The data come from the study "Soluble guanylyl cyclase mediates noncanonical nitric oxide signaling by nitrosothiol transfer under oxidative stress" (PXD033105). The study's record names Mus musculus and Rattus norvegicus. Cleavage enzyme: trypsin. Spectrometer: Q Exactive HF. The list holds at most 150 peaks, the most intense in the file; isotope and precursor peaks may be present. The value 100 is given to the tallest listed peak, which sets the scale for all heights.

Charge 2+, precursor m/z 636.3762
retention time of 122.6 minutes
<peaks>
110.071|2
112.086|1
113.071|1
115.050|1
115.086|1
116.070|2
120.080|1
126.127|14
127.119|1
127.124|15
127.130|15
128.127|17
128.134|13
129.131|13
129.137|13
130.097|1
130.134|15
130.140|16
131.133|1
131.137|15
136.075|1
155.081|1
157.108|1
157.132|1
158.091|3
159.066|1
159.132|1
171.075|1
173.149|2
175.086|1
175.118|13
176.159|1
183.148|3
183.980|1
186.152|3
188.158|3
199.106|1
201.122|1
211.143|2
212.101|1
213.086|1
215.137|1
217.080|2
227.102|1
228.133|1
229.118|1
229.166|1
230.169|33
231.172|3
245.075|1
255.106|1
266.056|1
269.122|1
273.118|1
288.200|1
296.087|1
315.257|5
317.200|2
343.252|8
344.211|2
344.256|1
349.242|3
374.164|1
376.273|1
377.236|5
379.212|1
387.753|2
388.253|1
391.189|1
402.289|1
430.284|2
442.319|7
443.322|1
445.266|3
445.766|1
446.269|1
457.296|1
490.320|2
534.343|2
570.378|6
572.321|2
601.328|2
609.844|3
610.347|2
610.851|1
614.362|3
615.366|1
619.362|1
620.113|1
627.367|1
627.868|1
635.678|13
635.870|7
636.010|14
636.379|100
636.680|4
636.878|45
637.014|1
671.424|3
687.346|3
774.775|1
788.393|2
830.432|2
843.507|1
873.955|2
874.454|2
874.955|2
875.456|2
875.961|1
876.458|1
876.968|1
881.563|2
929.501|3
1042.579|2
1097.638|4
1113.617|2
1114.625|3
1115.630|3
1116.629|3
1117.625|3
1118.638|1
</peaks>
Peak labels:
immonium R-NH3 112.086
reporter ion 126.127
reporter ion 127.119
reporter ion 127.124
reporter ion 127.130
reporter ion 128.127
reporter ion 128.134
reporter ion 129.131
reporter ion 129.137
reporter ion 130.134
reporter ion 130.140
reporter ion 131.133
reporter ion 131.137
y1-H2O 157.108
y1-NH3 158.091
y1 175.118
tag ion 230.169
tag ion isotope 231.172
y2-NH3 273.118
a1 315.257
b1 343.252
b1 isotope 344.256
y3-NH3 374.164
y3 391.189
b2 442.319
b2 isotope 443.322
b3 570.378
y5 601.328
p-H2O^2+ 627.367
p-NH3^2+ 627.868
p^2+ 636.379
p^2+ isotope 636.878
b4 671.424
y7 830.432
b6 881.563
y8 929.501
b8 1097.638
Candidates:
1. [TMT6plex]-LVQTPLTDR (99%)
Calculated monoisotopic mass: 1270.7448 Da; Mass error: -5.5 ppm; Intensity explained: 73%; Backbone bonds with an ion: 6 of 8; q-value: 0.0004